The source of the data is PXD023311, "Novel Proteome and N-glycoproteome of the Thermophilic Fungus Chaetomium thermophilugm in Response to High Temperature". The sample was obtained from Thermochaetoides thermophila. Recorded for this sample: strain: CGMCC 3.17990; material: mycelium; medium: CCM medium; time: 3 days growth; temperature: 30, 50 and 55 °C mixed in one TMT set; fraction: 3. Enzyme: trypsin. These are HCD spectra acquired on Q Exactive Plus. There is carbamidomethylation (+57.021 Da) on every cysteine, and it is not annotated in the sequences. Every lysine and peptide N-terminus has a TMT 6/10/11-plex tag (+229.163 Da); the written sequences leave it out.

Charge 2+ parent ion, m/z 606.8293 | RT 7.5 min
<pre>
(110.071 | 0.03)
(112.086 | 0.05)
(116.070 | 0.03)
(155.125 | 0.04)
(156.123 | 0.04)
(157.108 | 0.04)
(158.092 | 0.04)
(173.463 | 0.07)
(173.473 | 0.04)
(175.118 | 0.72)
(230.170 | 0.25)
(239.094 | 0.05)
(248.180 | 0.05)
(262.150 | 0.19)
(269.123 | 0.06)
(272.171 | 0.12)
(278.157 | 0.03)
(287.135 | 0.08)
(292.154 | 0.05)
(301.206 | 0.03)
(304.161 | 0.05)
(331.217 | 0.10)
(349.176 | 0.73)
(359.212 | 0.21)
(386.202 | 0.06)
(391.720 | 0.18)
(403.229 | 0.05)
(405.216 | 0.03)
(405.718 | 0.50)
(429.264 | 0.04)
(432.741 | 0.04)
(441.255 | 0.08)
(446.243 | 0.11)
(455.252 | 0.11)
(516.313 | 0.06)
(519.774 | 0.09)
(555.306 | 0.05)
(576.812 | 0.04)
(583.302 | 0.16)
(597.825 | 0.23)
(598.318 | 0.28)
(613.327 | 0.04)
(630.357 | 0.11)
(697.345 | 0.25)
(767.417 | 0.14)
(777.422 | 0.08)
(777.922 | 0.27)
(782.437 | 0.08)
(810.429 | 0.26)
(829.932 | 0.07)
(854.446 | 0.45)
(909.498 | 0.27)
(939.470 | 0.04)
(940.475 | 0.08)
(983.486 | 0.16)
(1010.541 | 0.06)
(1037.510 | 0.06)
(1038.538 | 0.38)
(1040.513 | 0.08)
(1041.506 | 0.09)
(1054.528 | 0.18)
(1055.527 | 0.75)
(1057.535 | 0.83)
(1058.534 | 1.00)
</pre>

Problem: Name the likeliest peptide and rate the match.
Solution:
#1 ESHNLVER | 99%

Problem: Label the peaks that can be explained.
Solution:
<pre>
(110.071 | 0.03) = imm. H
(112.086 | 0.05) = imm. R-NH3
(116.070 | 0.03) = n/a
(155.125 | 0.04) = n/a
(156.123 | 0.04) = n/a
(157.108 | 0.04) = y1-H2O
(158.092 | 0.04) = y1-NH3
(173.463 | 0.07) = n/a
(173.473 | 0.04) = n/a
(175.118 | 0.72) = y1
(230.170 | 0.25) = tag ion
(239.094 | 0.05) = n/a
(248.180 | 0.05) = n/a
(262.150 | 0.19) = n/a
(269.123 | 0.06) = n/a
(272.171 | 0.12) = n/a
(278.157 | 0.03) = n/a
(287.135 | 0.08) = y2-NH3
(292.154 | 0.05) = n/a
(301.206 | 0.03) = n/a
(304.161 | 0.05) = y2
(331.217 | 0.10) = a1
(349.176 | 0.73) = b4++
(359.212 | 0.21) = b1
(386.202 | 0.06) = y3-NH3
(391.720 | 0.18) = n/a
(403.229 | 0.05) = y3
(405.216 | 0.03) = n/a
(405.718 | 0.50) = b5++
(429.264 | 0.04) = n/a
(432.741 | 0.04) = n/a
(441.255 | 0.08) = n/a
(446.243 | 0.11) = b2
(455.252 | 0.11) = b6++
(516.313 | 0.06) = y4
(519.774 | 0.09) = b7++
(555.306 | 0.05) = a3
(576.812 | 0.04) = n/a
(583.302 | 0.16) = b3
(597.825 | 0.23) = precursor-H2O++
(598.318 | 0.28) = precursor-NH3++
(613.327 | 0.04) = y5-NH3
(630.357 | 0.11) = y5
(697.345 | 0.25) = b4
(767.417 | 0.14) = y6
(777.422 | 0.08) = n/a
(777.922 | 0.27) = n/a
(782.437 | 0.08) = a5
(810.429 | 0.26) = b5
(829.932 | 0.07) = n/a
(854.446 | 0.45) = y7
(909.498 | 0.27) = b6
(939.470 | 0.04) = n/a
(940.475 | 0.08) = n/a
(983.486 | 0.16) = n/a
(1010.541 | 0.06) = a7
(1037.510 | 0.06) = n/a
(1038.538 | 0.38) = b7
(1040.513 | 0.08) = n/a
(1041.506 | 0.09) = n/a
(1054.528 | 0.18) = n/a
(1055.527 | 0.75) = n/a
(1057.535 | 0.83) = n/a
(1058.534 | 1.00) = n/a
</pre>

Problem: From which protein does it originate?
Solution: Putative bhlh/zip transcription factor (CTHT_0009920, G0S0G3, Chaetomium thermophilum), residues 288 to 295.

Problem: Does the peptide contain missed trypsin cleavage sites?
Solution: No missed sites.